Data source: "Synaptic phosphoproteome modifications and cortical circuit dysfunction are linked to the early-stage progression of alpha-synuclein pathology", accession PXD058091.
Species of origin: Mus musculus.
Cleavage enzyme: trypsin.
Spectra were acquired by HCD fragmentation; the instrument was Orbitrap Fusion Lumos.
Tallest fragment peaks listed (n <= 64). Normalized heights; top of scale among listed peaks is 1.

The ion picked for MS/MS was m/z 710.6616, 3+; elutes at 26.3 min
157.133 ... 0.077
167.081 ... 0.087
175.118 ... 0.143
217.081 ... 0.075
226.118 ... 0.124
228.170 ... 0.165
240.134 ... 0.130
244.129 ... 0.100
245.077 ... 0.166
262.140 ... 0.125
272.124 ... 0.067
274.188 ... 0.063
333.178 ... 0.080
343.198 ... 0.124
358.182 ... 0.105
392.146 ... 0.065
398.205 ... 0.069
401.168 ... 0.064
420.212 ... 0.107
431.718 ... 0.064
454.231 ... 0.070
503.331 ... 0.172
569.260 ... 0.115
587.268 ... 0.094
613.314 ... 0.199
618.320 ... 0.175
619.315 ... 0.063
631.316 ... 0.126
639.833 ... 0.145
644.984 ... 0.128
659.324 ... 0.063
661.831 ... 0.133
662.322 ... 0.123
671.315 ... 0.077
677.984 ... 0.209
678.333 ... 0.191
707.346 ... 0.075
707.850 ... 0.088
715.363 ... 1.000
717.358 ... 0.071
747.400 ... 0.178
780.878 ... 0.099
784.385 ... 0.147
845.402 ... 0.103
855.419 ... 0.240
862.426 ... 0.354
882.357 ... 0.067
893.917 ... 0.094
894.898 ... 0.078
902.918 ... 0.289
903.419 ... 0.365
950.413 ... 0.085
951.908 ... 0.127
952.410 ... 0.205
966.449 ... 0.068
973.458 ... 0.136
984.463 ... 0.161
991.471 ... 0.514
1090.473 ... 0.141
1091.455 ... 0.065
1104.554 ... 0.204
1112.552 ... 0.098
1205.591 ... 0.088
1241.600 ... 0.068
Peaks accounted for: y2+ +DK at 262.140; y3+ +A at 333.178; y4+ +S at 420.212; y6+ +PT at 618.320; y7+ +P at 715.363; y7++ at 358.182; y8+ +S[Phospho] at 882.357; y17++ at 951.908; b2+ +VK at 228.170; b3+ +D at 343.198; b5+ +EF at 619.315; y2-H2O+ at 244.129; y8-H3PO4+ at 784.385; y9-H3PO4+ at 855.419; y10-H3PO4+ at 984.463; y11-H3PO4+ at 1112.552; y12-H3PO4+ at 1241.600; y14-H3PO4++ at 707.346; y15-H3PO4++ at 780.878; y16-H3PO4++ at 845.402; y17-H3PO4++ at 902.918; b4-H2O+ at 454.231; b8-NH3+ at 903.419; b12-H3PO4++ at 659.324; b13-H3PO4++ at 707.850; int DE-CO at 217.081; int DE at 245.077; int DEF at 392.146; int PPTSAD at 569.260; y17++ M+1 at 952.410
Peptide candidates:
1. VKDEFTAEKEAS[Phospho]PPTSADK, probability 99%
Mods: phosphorylation on S12 | Formula: C88H141N22O37P | Monoisotopic mass: 2128.9566 Da | Mass error: +3.0 ppm | Explained intensity: 51% | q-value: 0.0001 | Neutral mass: 2128.963 Da | Residues the ladder does not order: V1-K2, E4-F5, T6-A11, P14-T15, D18-K19